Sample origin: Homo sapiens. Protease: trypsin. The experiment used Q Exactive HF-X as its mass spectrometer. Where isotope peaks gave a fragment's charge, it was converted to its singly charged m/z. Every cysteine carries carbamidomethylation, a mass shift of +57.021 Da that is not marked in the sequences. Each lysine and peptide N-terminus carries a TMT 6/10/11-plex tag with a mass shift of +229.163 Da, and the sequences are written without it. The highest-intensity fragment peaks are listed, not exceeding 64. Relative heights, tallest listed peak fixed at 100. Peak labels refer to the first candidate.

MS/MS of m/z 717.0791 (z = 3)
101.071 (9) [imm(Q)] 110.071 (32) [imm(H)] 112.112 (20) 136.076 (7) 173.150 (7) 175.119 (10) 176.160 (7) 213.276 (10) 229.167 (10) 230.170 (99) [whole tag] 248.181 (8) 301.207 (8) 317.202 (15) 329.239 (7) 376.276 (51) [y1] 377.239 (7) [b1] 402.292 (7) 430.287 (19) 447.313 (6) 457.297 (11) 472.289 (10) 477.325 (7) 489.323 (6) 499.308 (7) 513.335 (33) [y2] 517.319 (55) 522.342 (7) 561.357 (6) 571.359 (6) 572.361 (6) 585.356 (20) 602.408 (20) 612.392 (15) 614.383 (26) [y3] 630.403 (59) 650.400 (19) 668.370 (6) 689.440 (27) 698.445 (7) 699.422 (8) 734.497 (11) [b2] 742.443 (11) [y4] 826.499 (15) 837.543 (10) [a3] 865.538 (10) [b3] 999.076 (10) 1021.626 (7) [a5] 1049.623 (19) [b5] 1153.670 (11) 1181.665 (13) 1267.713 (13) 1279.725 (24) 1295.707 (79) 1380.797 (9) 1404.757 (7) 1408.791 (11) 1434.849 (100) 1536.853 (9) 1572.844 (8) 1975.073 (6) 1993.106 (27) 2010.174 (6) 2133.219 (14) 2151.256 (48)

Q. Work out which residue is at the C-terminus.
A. Lysine, K.

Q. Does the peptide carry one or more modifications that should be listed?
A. Negative.

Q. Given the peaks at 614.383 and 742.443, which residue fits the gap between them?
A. The spacing comes out at 128.060. That corresponds to glutamine (Q), residue mass 128.059.

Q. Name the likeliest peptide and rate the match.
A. FKMPSMNIQTHK - 99%

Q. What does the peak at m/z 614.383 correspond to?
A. Ion y3 is the peak at m/z 614.383: the last 3 residues (THK), charge 1+.

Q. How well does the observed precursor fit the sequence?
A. The deviation from the calculated m/z of 717.0792 is -0.1 ppm.

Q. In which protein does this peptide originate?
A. Neuroblast differentiation-associated protein AHNAK (AHNAK, Q09666), residues 1567 to 1578.

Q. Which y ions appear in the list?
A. y1, y2, y3 and y4.